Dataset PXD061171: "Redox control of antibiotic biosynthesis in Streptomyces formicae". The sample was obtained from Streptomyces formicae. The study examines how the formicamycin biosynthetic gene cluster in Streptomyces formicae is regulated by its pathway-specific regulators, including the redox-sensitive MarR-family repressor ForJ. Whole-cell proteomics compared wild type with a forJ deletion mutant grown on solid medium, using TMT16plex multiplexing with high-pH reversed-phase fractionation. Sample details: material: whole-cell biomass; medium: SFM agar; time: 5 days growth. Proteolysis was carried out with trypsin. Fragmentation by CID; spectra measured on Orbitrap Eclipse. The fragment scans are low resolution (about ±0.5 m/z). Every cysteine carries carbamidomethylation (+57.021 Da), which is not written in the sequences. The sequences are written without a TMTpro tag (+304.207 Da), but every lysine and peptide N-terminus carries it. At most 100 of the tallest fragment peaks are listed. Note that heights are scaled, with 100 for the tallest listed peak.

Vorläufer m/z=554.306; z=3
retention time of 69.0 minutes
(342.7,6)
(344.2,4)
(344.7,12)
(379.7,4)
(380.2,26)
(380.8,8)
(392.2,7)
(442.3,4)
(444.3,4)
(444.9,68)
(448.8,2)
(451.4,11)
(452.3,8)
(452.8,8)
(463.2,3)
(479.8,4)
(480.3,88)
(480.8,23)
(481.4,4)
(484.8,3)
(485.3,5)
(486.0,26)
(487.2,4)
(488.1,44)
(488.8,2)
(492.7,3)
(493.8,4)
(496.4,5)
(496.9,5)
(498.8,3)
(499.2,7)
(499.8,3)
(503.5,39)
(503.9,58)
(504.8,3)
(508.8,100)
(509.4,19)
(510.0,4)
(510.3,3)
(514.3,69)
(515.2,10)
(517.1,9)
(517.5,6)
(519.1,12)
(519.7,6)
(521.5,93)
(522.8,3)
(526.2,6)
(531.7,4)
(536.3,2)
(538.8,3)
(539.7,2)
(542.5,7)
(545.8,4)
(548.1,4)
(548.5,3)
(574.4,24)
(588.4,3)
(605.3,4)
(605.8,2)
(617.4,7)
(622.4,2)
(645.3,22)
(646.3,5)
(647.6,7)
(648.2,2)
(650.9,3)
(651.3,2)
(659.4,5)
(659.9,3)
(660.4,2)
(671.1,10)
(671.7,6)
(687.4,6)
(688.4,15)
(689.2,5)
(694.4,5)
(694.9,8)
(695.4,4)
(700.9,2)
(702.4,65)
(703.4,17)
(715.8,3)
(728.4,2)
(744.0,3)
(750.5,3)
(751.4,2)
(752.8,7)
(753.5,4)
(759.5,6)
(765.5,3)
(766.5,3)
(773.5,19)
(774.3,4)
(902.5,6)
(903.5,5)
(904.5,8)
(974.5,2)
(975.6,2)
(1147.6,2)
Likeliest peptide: IAGAAAEAGMPLER [0.99]
Formula: C65[13C]7H122N18[15N]2O22S; Calculated mass: 1659.8939 Da; Matched intensity: 48%; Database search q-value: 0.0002; From protein: phosphoenolpyruvate--glycerone phosphotransferase (KY5_0811, A0A291Q277); Residues: 159-172; Protein's organism: Streptomyces formicae; Precursor neutral mass: 1659.896 Da; Residues the ladder does not order: I1-A4, P11-R14
Identified fragments:
- 514.3: y4+
- 645.3: y5+ +M
- 702.4: y6+ +G
- 773.5: y7+ +A
- 902.5: y8+ +E
- 617.4: b4+
- 688.4: b5+ +A
- 344.7: b5++
- 759.5: b6+ +A
- 380.2: b6++
- 444.9: b7++ +E
- 480.3: b8++ +A
- 508.8: b9++ +G
- 1147.6: b10+ +M
- 574.4: b10++
- 515.2: y4+ isotope
- 646.3: y5+ isotope
- 689.2: b5+ isotope
- 703.4: y6+ isotope
- 774.3: y7+ isotope